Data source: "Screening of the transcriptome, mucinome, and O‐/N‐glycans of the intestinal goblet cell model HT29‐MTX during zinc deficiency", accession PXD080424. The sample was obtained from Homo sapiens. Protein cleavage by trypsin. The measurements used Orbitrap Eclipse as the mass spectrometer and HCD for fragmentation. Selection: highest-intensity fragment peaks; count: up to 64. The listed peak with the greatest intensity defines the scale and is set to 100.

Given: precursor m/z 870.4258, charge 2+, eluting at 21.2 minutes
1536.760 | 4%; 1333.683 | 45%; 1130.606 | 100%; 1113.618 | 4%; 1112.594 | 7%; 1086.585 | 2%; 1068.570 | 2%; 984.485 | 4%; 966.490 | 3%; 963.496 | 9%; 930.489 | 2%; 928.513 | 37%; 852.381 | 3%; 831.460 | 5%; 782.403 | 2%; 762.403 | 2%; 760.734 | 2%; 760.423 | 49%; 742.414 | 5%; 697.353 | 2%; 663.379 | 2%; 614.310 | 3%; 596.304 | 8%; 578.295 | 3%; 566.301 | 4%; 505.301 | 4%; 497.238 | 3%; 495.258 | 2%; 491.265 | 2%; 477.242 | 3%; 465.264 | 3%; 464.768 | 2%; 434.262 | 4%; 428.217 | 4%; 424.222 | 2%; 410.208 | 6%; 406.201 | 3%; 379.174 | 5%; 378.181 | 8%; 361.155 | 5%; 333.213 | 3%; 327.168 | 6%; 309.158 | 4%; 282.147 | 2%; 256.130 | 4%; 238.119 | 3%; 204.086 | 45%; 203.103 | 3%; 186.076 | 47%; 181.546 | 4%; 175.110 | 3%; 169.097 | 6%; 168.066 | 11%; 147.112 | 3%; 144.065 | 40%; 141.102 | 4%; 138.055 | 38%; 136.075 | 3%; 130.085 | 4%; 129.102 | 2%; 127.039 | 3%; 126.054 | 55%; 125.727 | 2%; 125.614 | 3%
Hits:
#1 TTPAPGTATSVK with O-linked sugar of composition HexNAc3 (+609.238 Da) (unlocalised) (0.90)
Annotation: 129.102 -> y1-H2O; 130.085 -> y1-NH3; 138.055 -> ox HexNAc fragment; 141.102 -> int. PA-CO; 144.065 -> ox HexNAc fragment; 147.112 -> y1; 168.066 -> ox HexNAc-2H2O; 169.097 -> int. PA; 175.110 -> a2; 186.076 -> ox HexNAc-H2O; 203.103 -> b2; 204.086 -> ox HexNAc; 238.119 -> int. PGT-H2O; 256.130 -> int. PGT; 282.147 -> b3-H2O; 327.168 -> int. APGT; 333.213 -> y3; 424.222 -> int. PAPGT; 428.217 -> int. PGTAT; 434.262 -> y4; 464.768 -> y10²⁺; 495.258 -> int. PAPGTA; 505.301 -> y5; 663.379 -> y7; 697.353 -> b8; 742.414 -> y8-H2O; 760.423 -> y8; 831.460 -> y9; 928.513 -> y10; 966.490 -> b11-H2O; 1130.606 -> Y0; 1333.683 -> Y1